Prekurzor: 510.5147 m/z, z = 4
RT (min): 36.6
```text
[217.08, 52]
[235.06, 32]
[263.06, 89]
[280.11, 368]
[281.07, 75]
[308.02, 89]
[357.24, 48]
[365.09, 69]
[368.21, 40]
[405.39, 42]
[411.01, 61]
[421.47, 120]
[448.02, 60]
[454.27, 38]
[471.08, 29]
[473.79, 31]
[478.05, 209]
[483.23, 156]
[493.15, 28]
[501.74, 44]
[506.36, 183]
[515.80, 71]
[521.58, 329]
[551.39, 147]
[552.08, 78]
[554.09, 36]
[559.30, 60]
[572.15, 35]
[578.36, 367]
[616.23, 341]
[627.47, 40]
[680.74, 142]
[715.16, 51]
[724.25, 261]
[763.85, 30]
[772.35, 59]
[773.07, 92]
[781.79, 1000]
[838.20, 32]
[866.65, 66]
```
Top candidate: C[+57.0215]FGIDSEEFLKALTRPR, probability 99%
Theoretical neutral mass: 2038.0306 Da
Matched intensity: 77%
Cleavages seen: 9 of 16
Protein: Myosin-2 (myo-2, P12845)
Location: 391-407
Taxon: Caenorhabditis elegans
Order not fixed by the main ion series: C1-F2, F9-L10, A12-R17
Peak annotations:
```text
[217.08, 52] <unassigned>
[235.06, 32] <unassigned>
[263.06, 89] <unassigned>
[280.11, 368] <a2>
[281.07, 75] <unassigned>
[308.02, 89] <b2>
[357.24, 48] <y6++>
[365.09, 69] <b3>
[368.21, 40] <unassigned>
[405.39, 42] <unassigned>
[411.01, 61] <unassigned>
[421.47, 120] <y7++>
[448.02, 60] <unassigned>
[454.27, 38] <unassigned>
[471.08, 29] <unassigned>
[473.79, 31] <unassigned>
[478.05, 209] <y8++ or b4>
[483.23, 156] <y12+++>
[493.15, 28] <unassigned>
[501.74, 44] <unassigned>
[506.36, 183] <precursor-H2O++++>
[515.80, 71] <unassigned>
[521.58, 329] <y13+++>
[551.39, 147] <y9++>
[552.08, 78] <unassigned>
[554.09, 36] <unassigned>
[559.30, 60] <unassigned>
[572.15, 35] <unassigned>
[578.36, 367] <y15+++>
[616.23, 341] <y10++>
[627.47, 40] <unassigned>
[680.74, 142] <y11++>
[715.16, 51] <unassigned>
[724.25, 261] <y12++>
[763.85, 30] <unassigned>
[772.35, 59] <unassigned>
[773.07, 92] <unassigned>
[781.79, 1000] <y13++>
[838.20, 32] <y14++>
[866.65, 66] <y15++>
```

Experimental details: The sample originates from Caenorhabditis elegans. Sample details: strain: N2; genotype: wild type; material: whole worms; time: young adult; extract: amyloid enrichment (water-recovered, NaCl-precipitated insoluble fraction). Cleaved with trypsin. MS2 spectra: HCD, acquired on Orbitrap Fusion Lumos. Fragment tolerance: 0.5 m/z.